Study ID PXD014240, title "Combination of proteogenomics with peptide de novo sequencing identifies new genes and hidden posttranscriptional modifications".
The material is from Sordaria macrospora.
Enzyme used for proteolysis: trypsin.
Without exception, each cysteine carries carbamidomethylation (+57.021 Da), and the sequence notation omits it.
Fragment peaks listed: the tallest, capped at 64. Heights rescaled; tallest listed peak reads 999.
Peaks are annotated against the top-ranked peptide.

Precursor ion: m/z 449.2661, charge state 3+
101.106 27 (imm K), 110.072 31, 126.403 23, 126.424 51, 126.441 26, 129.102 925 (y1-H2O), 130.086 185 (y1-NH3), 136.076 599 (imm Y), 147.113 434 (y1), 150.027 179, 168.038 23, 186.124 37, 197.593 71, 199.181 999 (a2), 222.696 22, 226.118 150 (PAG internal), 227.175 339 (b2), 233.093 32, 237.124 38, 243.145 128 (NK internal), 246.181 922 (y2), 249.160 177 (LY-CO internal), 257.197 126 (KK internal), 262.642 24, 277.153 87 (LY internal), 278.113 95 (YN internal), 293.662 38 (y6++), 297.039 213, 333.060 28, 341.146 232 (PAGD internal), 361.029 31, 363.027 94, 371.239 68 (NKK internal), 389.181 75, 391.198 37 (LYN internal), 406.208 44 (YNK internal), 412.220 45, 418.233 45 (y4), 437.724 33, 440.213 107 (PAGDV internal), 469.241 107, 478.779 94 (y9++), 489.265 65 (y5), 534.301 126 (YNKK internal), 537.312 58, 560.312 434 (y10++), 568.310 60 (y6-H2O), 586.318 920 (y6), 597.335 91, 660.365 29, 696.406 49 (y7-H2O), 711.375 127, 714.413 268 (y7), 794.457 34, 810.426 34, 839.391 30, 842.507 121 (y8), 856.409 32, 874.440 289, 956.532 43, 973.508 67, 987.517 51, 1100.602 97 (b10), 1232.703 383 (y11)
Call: LLYNKKPAGDVK
Confidence: near certain
Molecular formula: C62H104N16O17 | Backbone bonds with an ion: 10 of 11 | From protein: Ubiquitin-like domain-containing protein (SMACR_02336, A0A8S8ZYD1) | Residues: 134-145